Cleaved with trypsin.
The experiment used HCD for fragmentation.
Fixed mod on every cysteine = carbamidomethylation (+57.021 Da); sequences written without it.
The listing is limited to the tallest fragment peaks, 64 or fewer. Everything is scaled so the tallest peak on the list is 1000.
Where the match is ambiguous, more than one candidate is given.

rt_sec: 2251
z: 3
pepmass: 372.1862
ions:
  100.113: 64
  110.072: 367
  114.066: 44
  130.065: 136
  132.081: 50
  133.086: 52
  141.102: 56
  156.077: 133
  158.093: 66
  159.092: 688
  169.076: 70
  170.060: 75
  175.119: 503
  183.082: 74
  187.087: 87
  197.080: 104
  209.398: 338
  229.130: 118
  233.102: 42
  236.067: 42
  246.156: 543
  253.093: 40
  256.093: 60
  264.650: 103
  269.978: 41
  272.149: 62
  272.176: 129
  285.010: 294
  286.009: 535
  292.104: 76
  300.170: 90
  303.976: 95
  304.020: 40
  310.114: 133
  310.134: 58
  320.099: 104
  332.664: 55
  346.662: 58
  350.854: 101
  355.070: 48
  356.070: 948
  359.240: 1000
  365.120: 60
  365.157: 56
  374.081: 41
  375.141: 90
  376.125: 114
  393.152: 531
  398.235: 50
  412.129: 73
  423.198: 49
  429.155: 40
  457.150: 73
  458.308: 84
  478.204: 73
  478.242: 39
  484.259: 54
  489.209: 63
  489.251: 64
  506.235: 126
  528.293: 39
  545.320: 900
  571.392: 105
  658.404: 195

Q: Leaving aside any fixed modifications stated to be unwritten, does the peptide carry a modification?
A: Yes. What should be reported: oxidation on M1.

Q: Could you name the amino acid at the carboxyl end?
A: Arginine (R)

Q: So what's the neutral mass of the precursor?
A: The calculation (m/z − 1.00728) × 3 returns 1113.537 Da.

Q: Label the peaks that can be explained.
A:
ion	m/z
y1 +R	175.12
y2 +A	246.16
y3 +I	359.24
y4 +W	545.32
y5 +L	658.40
y6++ +H	398.24
y8++ +GD	484.26
b4	457.15
y1-NH3	158.09
y2-NH3	229.13
y4-NH3	528.29
y4-NH3++	264.65
b3-CH4SO	256.09
b4-CH4SO	393.15
b5-CH4SO	506.24
a4	429.16
parent-CH4SO+++	350.85
int(DH)	253.09
int(LW-CO)	272.18
int(LW)	300.17
int(GDH)	310.11
int(GDHL)	423.20
imm. H	110.07
imm. W	159.09

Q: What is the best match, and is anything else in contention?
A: M(+15.99)GDHLWIAR
Confidence: very high, 99%
Alternative assignments: none